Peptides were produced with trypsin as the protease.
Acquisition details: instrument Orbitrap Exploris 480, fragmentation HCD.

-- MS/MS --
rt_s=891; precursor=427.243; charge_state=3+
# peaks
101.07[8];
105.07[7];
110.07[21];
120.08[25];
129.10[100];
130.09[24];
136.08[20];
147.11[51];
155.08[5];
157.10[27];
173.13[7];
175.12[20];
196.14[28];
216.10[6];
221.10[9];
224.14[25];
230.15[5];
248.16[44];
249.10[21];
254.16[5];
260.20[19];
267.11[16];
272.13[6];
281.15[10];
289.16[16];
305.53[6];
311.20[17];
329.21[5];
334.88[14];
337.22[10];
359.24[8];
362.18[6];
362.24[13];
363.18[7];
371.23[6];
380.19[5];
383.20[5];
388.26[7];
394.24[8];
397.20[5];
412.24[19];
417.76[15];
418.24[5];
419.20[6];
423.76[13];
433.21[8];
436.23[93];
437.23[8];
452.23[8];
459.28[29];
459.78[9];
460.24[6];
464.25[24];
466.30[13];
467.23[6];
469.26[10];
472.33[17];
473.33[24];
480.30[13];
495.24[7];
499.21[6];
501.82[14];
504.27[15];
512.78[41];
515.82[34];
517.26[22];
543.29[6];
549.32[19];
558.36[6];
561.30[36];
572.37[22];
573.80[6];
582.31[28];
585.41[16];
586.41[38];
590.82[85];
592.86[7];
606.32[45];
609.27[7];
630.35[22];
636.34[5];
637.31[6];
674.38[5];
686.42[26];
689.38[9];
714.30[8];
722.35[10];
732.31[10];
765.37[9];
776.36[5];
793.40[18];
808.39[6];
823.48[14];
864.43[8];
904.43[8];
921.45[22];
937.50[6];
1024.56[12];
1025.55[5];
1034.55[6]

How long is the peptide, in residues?
Peptide length = 12 residues.

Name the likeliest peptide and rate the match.
VGVSNHNLAQIK
Estimated probability: 0.99
Next best: none close

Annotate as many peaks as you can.
imm(Q) = 101.07, imm(H) = 110.07, a2 = 129.10, y1-17 = 130.09, y1 = 147.11, b2 = 157.10, y4^2+ = 230.15, y2 = 260.20, y3-17 = 371.23, y3 = 388.26, y7^2+ = 412.24, y8^2+ = 469.26, y9-17^2+ = 504.27, y9^2+ = 512.78, y11-17^2+ = 582.31, y11^2+ = 590.82, y6 = 686.42, y7 = 823.48, y9 = 1024.56
Likely also present: SQKEDGSIFNR (3+), giving y1 = 175.12, b2 = 216.10, y2 = 289.16, y3 = 436.23, y4 = 549.32, y5 = 636.34, b7 = 732.31, y7 = 808.39